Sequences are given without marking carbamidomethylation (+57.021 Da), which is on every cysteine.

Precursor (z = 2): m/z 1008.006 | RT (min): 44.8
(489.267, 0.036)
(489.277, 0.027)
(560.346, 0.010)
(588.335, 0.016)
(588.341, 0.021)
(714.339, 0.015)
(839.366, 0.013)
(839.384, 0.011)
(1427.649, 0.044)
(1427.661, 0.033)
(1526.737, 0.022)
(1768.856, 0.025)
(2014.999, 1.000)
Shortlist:
  FVLEVPKEYAPYQ(deam)GMSR	fair
Interpreted peaks:
* 489.267 = b4
* 560.346 = a5
* 588.341 = b5
* 714.339 = y12(2+)
* 839.366 = y7
* 1427.661 = y12
* 1526.737 = y13
* 1768.856 = y15
* 2014.999 = prec

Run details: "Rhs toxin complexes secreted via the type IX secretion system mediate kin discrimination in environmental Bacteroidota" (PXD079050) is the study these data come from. Organism: Chryseobacterium nematophagum. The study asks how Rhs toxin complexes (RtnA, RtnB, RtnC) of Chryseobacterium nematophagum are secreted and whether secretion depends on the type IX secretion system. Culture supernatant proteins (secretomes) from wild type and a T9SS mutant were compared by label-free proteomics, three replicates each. Sample conditions: material: culture supernatant (secreted proteins); time: overnight culture; extract: TCA precipitation. Enzyme: trypsin. MS/MS acquired on timsTOF HT.